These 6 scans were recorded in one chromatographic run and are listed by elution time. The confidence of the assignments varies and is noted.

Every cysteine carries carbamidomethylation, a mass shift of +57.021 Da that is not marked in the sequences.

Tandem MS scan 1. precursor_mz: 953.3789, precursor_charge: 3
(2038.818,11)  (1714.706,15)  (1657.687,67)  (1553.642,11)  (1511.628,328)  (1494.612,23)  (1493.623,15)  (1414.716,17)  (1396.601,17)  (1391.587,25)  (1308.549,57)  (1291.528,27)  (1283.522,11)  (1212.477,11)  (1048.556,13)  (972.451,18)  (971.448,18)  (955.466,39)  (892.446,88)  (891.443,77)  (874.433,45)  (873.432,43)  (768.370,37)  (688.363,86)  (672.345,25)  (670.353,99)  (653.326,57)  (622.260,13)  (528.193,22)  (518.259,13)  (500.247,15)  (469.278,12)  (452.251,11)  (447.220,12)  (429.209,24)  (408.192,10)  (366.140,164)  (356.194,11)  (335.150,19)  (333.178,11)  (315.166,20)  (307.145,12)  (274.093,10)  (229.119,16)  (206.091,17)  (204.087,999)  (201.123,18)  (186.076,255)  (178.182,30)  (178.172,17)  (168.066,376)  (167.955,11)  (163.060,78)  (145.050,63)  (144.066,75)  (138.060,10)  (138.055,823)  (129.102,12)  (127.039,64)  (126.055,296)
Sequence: DLASGENGTECR, glycosylated (about 1550 Da of glycan, composition uncertain) - 90%
Peak labels:
204.087,oxonium HexNAc
138.055,oxonium HexNAc fragment
168.066,oxonium HexNAc-2H2O
1511.628,Y1
186.076,oxonium HexNAc-H2O
366.140,oxonium HexHexNAc
144.066,oxonium HexNAc fragment
1657.687,Y1+Fuc
1308.549,Y0
528.193,oxonium Hex2HexNAc
335.150,y2
201.123,a2
229.119,b2
1714.706,Y2
622.260,y5
2038.818,Y4

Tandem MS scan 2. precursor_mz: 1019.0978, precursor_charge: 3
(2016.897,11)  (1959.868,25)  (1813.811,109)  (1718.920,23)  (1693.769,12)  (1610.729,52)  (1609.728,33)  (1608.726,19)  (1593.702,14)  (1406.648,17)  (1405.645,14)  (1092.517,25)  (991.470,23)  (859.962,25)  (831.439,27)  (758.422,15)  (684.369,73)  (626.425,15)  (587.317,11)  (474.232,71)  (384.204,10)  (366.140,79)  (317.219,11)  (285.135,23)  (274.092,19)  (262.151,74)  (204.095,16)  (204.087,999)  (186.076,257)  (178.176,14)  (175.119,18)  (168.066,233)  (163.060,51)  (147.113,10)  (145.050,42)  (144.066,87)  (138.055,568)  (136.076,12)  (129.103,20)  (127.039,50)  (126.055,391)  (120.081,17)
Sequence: FEN[Glycan:HexNAc4Hex3Fuc1]QTCFPLPDSR - 90%
Explained intensity: 76%
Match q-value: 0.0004
Protein's organism: Mus musculus
Peak labels:
204.087,oxonium HexNAc
138.055,oxonium HexNAc fragment
186.076,oxonium HexNAc-H2O
168.066,oxonium HexNAc-2H2O
1813.811,Y1
144.066,oxonium HexNAc fragment
366.140,oxonium HexHexNAc
262.151,y2
684.369,y6
474.232,y4
1610.729,Y0
831.439,y7
1959.868,Y1+Fuc
1092.517,y9
991.470,y8
175.119,y1
120.081,imm(F)
587.317,y5
2016.897,Y2

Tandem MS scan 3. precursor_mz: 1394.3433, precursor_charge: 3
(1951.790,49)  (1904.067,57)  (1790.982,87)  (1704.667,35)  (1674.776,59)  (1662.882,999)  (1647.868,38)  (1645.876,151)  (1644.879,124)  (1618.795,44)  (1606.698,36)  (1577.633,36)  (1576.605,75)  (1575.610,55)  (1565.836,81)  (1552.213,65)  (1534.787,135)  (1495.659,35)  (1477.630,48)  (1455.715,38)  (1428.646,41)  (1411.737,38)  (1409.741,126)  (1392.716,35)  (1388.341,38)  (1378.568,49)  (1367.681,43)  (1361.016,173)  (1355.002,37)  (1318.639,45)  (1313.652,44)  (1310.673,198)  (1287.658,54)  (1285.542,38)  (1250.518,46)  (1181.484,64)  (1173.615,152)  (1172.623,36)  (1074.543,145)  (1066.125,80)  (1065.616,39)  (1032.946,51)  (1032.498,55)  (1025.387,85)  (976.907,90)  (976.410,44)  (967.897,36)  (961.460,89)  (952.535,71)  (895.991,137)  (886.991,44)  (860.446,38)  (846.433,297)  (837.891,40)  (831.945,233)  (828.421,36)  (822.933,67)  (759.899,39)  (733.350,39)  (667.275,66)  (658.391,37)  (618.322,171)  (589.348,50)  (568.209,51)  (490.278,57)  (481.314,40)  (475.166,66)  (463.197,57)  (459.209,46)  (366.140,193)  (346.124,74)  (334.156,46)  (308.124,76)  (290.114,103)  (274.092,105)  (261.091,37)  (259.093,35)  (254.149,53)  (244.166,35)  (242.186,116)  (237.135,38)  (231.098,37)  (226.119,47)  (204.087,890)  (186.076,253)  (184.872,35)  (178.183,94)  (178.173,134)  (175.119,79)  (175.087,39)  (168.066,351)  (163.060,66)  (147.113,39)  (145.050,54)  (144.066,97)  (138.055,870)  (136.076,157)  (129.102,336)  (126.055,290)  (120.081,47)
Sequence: no confident match

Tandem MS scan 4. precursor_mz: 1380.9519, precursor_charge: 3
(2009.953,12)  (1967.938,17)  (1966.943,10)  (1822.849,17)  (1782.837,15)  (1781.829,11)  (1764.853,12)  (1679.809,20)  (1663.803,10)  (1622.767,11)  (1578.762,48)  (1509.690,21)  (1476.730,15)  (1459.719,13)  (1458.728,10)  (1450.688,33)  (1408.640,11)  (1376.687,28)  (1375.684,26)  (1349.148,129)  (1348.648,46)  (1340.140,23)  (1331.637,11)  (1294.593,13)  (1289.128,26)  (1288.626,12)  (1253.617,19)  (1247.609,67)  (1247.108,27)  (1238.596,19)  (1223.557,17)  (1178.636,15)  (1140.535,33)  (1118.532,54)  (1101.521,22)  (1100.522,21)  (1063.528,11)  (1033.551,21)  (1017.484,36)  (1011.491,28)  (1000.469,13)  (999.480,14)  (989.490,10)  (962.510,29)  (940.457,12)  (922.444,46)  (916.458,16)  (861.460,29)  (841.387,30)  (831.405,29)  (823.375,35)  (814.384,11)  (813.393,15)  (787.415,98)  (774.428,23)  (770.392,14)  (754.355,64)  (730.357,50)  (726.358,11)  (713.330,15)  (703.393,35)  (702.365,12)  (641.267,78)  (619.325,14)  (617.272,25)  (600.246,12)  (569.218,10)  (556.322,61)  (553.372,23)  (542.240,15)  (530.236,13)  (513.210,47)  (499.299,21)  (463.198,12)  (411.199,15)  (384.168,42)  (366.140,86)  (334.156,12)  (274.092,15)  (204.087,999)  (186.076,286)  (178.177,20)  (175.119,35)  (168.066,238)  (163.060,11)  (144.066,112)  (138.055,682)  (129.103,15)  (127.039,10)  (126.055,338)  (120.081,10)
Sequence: KNNMEITWTPMNATSAFGPNLR with an N-glycan of about 1648 Da, composition not settled - 90%
Peak labels:
204.087,oxonium HexNAc
138.055,oxonium HexNAc fragment
186.076,oxonium HexNAc-H2O
168.066,oxonium HexNAc-2H2O
1349.148,Y1++ isotope
144.066,oxonium HexNAc fragment
366.140,oxonium HexHexNAc
1247.609,Y0++ isotope
556.322,y5
1118.532,b9
730.357,b6
1348.648,Y1++
1017.484,b8
175.119,y1
703.393,y6
831.405,b7
861.460,y8
962.510,y9
1376.687,y13 isotope
1247.108,Y0++
1375.684,y13
617.272,b5
774.428,y7
1101.521,b9-H2O isotope
499.299,y4
1100.522,b9-H2O
1033.551,y10
713.330,b6-NH3
813.393,b7-H2O
1476.730,y14
999.480,b8-H2O
1459.719,y14-H2O isotope
600.246,b5-NH3
702.365,a6
814.384,b7-NH3
989.490,a8
1458.728,y14-H2O
120.081,imm(F)

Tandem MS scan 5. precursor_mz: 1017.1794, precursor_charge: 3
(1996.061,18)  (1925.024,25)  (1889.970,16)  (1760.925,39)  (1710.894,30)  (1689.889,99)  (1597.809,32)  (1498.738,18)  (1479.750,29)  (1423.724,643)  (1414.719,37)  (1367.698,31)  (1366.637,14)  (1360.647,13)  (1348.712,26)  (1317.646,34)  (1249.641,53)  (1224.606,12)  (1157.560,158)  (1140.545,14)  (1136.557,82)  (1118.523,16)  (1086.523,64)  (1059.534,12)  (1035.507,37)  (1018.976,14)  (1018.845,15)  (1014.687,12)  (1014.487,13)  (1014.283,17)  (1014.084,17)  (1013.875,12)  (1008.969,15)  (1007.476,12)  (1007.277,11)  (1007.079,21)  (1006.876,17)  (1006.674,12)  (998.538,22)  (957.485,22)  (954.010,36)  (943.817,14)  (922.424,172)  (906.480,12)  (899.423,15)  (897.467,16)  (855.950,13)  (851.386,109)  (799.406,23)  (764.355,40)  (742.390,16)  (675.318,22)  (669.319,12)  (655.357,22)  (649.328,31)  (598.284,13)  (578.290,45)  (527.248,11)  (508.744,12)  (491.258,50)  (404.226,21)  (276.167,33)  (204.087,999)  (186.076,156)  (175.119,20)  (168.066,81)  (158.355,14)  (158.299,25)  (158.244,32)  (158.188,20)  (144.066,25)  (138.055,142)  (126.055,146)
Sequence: LVWQQSSQEAPIMVITLASDASSQTR, carrying O-linked sugar of composition HexNAc1 (+203.079 Da) at an undetermined site - 90%
Peak labels:
204.087,oxonium HexNAc
1423.724,Y0++
922.424,y9
1157.560,b10
186.076,oxonium HexNAc-H2O
138.055,oxonium HexNAc fragment
851.386,y8
1689.889,y16
1136.557,y11
168.066,oxonium HexNAc-2H2O
1086.523,b9
1249.641,y12
491.258,y4
578.290,y5
764.355,y7
1760.925,y17
1035.507,y10
1317.646,y24++
276.167,y2
1597.809,b14
649.328,y6
1367.698,b12
1710.894,b15
1479.750,y14
1348.712,y13
1925.024,b17
144.066,oxonium HexNAc fragment
957.485,b8
655.357,b5
404.226,y3
175.119,y1
1996.061,b18
1498.738,b13
742.390,b6
1889.970,y18
1224.606,y23++

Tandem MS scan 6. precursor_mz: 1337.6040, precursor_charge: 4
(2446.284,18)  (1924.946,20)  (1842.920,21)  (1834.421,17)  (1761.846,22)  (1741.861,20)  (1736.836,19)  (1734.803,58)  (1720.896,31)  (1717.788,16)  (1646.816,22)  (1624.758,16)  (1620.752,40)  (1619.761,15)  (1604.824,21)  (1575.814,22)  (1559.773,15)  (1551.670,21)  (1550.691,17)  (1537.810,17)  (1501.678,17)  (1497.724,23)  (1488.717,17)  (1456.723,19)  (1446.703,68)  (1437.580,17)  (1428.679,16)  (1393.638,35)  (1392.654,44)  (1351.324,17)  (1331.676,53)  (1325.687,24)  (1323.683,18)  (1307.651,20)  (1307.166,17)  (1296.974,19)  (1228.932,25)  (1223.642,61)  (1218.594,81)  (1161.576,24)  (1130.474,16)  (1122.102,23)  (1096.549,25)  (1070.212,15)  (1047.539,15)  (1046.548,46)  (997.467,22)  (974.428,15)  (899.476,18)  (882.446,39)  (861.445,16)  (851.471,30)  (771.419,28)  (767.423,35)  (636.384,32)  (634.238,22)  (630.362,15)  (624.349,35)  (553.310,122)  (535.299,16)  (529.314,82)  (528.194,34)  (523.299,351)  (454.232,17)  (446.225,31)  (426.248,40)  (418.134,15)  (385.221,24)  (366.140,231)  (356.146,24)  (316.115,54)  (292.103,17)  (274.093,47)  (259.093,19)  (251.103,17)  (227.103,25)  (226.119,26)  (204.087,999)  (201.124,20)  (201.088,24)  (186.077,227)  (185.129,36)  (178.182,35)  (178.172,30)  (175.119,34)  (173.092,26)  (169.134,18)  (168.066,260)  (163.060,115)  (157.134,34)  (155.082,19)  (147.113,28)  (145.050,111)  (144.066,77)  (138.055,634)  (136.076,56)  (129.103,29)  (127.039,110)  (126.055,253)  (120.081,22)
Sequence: no peptide assigned

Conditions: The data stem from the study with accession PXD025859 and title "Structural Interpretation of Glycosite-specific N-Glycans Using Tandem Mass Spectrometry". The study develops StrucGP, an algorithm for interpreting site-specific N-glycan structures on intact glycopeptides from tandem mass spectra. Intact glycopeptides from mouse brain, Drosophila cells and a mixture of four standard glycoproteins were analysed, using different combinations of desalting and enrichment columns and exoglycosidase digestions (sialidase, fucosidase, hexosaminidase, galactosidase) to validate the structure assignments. Sample details: organism: Mus musculus; material: brain; treatment: untreated; extract: MAX glycopeptide enrichment. The proteins had been digested by trypsin. MS2 spectra: HCD, acquired on Orbitrap Fusion Lumos.